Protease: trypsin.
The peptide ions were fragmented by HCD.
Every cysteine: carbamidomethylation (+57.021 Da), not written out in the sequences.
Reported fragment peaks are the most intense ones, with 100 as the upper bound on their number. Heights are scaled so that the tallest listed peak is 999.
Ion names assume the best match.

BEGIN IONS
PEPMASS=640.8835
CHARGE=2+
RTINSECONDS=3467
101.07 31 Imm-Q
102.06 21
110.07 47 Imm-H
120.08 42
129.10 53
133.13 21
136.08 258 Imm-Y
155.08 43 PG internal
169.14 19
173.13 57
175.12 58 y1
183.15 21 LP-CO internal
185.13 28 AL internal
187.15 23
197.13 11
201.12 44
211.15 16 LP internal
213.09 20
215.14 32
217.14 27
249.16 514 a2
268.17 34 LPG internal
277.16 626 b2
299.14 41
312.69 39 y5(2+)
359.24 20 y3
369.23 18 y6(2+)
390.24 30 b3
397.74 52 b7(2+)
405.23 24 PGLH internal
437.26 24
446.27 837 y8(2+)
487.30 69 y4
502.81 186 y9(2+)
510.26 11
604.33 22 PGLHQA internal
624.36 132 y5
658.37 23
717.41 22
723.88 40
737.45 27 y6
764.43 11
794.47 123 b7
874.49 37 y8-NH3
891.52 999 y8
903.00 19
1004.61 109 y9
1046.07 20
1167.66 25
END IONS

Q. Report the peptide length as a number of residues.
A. Its length is 11 residues.

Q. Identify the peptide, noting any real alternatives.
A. LYLPGLHQALR (high)

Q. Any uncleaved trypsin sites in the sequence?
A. No missed cleavages.

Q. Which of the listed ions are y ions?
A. y1, y3, y4, y5, y6, y8 and y9.